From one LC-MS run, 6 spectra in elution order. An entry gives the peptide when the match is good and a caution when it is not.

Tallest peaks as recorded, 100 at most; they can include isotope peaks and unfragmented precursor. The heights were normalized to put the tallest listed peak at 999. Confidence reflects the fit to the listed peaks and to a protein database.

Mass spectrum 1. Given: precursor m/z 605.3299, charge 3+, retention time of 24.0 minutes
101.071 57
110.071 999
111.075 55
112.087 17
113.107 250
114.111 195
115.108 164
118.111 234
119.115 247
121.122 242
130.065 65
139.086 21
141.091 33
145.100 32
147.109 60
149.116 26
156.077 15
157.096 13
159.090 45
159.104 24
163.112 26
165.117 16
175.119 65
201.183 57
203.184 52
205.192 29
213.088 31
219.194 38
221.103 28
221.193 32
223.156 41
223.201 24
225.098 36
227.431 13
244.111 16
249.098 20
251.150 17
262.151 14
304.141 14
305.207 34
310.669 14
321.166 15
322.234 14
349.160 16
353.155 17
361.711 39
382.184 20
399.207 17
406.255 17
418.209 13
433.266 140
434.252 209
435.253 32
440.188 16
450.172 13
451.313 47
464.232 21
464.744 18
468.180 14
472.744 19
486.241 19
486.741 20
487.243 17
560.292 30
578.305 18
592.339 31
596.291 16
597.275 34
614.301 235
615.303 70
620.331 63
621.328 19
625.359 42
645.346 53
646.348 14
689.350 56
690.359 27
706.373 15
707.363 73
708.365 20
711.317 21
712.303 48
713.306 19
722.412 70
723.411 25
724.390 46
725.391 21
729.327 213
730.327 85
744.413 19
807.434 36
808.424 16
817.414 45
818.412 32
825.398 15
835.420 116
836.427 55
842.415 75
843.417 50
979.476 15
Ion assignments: [(101.071, "Imm-Q"), (110.071, "Imm-H"), (111.075, "Imm-H isotope"), (113.107, "tag reporter"), (114.111, "tag reporter"), (115.108, "tag reporter"), (118.111, "tag reporter"), (119.115, "tag reporter"), (121.122, "tag reporter"), (305.207, "cleaved tag"), (349.160, "PNH internal"), (361.711, "y3²⁺"), (433.266, "b1"), (451.313, "y1"), (625.359, "y2"), (645.346, "b3"), (646.348, "b3 isotope"), (722.412, "y3"), (723.411, "y3 isotope"), (744.413, "b4")]
Candidate: [iTRAQ8plex]-QPDVPNHPC[Propionamide]K[iTRAQ8plex]
Probability correct: 0.45
Other candidates: none close

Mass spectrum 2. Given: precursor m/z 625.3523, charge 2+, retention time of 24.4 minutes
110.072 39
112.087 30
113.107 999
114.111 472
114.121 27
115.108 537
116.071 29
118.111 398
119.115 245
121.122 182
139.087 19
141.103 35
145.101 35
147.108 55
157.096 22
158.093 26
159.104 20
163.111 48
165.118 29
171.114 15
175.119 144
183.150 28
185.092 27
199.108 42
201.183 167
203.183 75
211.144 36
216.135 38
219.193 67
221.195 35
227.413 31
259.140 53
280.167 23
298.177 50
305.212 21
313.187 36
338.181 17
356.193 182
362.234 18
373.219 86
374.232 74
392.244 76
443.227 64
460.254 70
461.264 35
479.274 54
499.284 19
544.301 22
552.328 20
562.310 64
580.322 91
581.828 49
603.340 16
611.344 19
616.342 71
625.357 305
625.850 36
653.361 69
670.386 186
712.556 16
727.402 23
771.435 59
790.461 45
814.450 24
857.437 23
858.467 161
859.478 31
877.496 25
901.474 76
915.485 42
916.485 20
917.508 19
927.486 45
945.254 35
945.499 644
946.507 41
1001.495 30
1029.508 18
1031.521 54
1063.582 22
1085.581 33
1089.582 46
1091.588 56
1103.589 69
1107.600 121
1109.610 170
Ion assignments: [(112.087, "Imm-R-NH3"), (113.107, "tag reporter"), (114.111, "tag reporter"), (114.121, "tag reporter"), (115.108, "tag reporter"), (118.111, "tag reporter"), (119.115, "tag reporter"), (121.122, "tag reporter"), (158.093, "y1-NH3"), (175.119, "y1"), (259.140, "y2-NH3"), (280.167, "PLS-H2O internal"), (298.177, "PLS internal"), (305.212, "cleaved tag"), (356.193, "y3-NH3"), (373.219, "y3"), (392.244, "b1"), (443.227, "y4-NH3"), (460.254, "y4"), (461.264, "b2-H2O"), (479.274, "b2"), (552.328, "a3"), (562.310, "b3-H2O"), (580.322, "b3"), (625.357, "prec²⁺"), (653.361, "y6-NH3"), (670.386, "y6"), (771.435, "y7"), (790.461, "b5"), (858.467, "y8"), (859.478, "y8 isotope"), (877.496, "b6")]
Candidate: [iTRAQ8plex]-SSTPLSPTR
Probability correct: 0.99
Other candidates: none close
Cleavage: one end was not made by the enzyme
Order not shown by the fragments: P4-L5, P7-T8

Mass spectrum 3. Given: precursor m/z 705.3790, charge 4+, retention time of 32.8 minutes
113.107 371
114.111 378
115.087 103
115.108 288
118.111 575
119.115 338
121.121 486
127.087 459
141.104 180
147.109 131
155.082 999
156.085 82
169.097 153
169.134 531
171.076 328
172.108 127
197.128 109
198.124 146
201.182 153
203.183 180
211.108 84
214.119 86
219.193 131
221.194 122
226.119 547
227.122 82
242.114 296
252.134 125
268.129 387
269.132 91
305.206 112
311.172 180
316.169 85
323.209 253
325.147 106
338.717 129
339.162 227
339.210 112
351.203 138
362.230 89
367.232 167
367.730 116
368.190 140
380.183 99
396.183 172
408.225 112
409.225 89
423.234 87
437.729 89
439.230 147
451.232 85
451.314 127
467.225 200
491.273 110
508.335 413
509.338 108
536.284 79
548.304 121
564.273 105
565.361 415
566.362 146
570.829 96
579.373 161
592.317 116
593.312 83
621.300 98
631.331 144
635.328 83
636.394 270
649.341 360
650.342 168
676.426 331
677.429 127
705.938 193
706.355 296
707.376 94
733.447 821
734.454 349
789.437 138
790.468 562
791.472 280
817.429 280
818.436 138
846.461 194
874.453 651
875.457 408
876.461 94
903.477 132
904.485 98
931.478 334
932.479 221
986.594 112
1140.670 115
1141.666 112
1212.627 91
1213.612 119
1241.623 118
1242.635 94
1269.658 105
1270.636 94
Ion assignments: [(113.107, "tag reporter"), (114.111, "tag reporter"), (115.108, "tag reporter"), (118.111, "tag reporter"), (119.115, "tag reporter"), (121.121, "tag reporter"), (451.314, "y1"), (508.335, "y2"), (509.338, "y2 isotope"), (579.373, "y3"), (636.394, "y4"), (1213.612, "y21²⁺")]
Candidate: [iTRAQ8plex]-SVASK[iTRAQ8plex]AGGGC[Carbamidomethyl]AEASGPDAGAGK[iTRAQ8plex] as its M+1 isotope
Probability correct: 0.30
Other candidates: none close

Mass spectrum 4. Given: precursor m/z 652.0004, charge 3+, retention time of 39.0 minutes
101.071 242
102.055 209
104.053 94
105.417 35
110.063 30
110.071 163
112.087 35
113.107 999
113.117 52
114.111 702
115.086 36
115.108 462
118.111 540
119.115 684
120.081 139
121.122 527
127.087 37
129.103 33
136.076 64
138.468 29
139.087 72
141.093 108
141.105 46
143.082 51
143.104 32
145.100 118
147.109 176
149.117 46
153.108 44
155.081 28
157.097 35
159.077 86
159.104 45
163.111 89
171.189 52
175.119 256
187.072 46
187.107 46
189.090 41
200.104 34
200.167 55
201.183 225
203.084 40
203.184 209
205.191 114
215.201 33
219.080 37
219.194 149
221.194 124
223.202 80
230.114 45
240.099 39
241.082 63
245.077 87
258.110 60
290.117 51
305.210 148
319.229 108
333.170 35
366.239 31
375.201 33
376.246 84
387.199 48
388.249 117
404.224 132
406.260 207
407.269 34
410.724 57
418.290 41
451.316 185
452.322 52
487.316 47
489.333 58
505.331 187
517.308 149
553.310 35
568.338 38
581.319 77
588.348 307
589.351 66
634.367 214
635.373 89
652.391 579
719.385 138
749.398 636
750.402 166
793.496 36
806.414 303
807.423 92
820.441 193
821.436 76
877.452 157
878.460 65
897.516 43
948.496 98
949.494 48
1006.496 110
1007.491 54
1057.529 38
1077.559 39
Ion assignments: nothing assigned
Candidate: none found

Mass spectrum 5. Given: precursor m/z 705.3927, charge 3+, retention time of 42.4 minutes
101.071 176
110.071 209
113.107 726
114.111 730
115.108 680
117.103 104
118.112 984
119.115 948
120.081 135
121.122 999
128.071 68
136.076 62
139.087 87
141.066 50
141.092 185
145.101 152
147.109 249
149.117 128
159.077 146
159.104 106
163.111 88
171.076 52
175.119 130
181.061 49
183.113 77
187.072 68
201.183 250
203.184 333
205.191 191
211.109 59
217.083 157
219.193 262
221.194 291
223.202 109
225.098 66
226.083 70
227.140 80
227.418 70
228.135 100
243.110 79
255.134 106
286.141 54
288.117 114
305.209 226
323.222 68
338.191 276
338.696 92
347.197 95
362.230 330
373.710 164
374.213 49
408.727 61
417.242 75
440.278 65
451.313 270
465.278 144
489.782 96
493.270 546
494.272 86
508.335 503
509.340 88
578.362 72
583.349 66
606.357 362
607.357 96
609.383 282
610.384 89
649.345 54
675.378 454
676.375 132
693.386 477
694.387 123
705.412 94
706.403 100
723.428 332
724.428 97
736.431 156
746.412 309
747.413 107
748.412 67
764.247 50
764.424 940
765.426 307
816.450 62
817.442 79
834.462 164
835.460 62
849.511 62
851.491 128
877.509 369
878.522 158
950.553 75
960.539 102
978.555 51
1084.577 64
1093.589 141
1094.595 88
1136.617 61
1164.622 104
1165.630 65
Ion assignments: [(101.071, "Imm-Q"), (113.107, "tag reporter"), (114.111, "tag reporter"), (115.108, "tag reporter"), (117.103, "tag reporter"), (118.112, "tag reporter"), (119.115, "tag reporter"), (121.122, "tag reporter"), (141.066, "SA-H2O internal"), (159.077, "SA internal"), (187.072, "N[Deamidated]A internal"), (217.083, "TN[Deamidated] internal"), (228.135, "VQ internal"), (243.110, "QN internal"), (286.141, "N[Deamidated]AV internal"), (288.117, "TN[Deamidated]A internal"), (305.209, "cleaved tag"), (362.230, "b1"), (417.242, "y5-H2O²⁺"), (451.313, "y1"), (465.278, "a2"), (493.270, "b2"), (494.272, "b2 isotope"), (508.335, "y2"), (509.340, "y2 isotope"), (578.362, "a3"), (606.357, "b3"), (607.357, "b3 isotope"), (609.383, "y3"), (610.384, "y3 isotope"), (675.378, "b4-H2O"), (693.386, "b4"), (694.387, "b4 isotope"), (705.412, "y4-H2O"), (723.428, "y4"), (724.428, "y4 isotope"), (736.431, "a5"), (746.412, "b5-H2O"), (747.413, "b5-H2O isotope"), (748.412, "b5-H2O 2nd isotope"), (764.424, "b5"), (765.426, "b5 isotope"), (834.462, "y5-NH3"), (835.460, "y5-NH3 isotope"), (849.511, "a6"), (851.491, "y5"), (877.509, "b6"), (950.553, "y6"), (960.539, "b7-H2O"), (978.555, "b7"), (1093.589, "b8"), (1094.595, "b8 isotope"), (1136.617, "y8"), (1164.622, "b9"), (1165.630, "b9 isotope")]
Candidate: [iTRAQ8plex]-GMLSAITN[Deamidated]AVQNTGK[iTRAQ8plex]
Probability correct: 0.99
Other candidates: none close
Order not shown by the fragments: none

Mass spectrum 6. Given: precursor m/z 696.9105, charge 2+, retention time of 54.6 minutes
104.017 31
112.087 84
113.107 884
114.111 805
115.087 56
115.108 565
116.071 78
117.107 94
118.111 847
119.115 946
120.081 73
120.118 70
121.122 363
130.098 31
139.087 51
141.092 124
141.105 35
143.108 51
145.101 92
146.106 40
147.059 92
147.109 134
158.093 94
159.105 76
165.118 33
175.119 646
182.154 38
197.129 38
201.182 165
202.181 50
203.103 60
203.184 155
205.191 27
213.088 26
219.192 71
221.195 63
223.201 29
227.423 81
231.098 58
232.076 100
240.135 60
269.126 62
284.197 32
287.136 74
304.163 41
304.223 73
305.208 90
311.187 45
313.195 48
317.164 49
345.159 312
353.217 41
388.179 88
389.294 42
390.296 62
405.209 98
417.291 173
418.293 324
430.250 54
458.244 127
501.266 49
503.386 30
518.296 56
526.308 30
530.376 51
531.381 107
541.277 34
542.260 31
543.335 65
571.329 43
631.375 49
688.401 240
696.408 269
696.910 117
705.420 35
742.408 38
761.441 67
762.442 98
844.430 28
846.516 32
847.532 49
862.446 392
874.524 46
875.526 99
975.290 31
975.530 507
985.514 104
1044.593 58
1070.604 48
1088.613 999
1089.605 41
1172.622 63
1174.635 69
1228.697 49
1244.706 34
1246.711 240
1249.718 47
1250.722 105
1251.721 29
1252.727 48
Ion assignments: [(112.087, "Imm-R-NH3"), (113.107, "tag reporter"), (114.111, "tag reporter"), (115.108, "tag reporter"), (117.107, "tag reporter"), (118.111, "tag reporter"), (119.115, "tag reporter"), (120.118, "tag reporter"), (121.122, "tag reporter"), (158.093, "y1-NH3"), (175.119, "y1"), (284.197, "GLL internal"), (287.136, "y2-NH3"), (304.163, "y2"), (345.159, "LC[Propionamide]G internal"), (388.179, "y3-NH3"), (390.296, "a1"), (405.209, "y3"), (418.293, "b1"), (458.244, "LC[Propionamide]GL internal"), (501.266, "y4-NH3"), (503.386, "a2"), (518.296, "y4"), (531.381, "b2"), (631.375, "y5"), (688.401, "y6"), (696.910, "prec²⁺"), (705.420, "b3"), (762.442, "b4"), (844.430, "y7-H2O"), (847.532, "a5"), (862.446, "y7"), (875.526, "b5"), (975.530, "y8")]
Candidate: [iTRAQ8plex]-LLC[Propionamide]GLLTER
Probability correct: 0.90
Other candidates: none close
Order not shown by the fragments: none

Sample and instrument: Sample species: Capra hircus. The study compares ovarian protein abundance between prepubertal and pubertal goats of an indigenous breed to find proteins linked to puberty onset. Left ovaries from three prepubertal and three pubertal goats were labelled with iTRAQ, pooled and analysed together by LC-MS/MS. Conditions of this sample: strain: Anhui white goat; material: ovary; itraq mix: prepubertal and pubertal ovaries. The sample was digested using trypsin. The instrument was Q Exactive HF.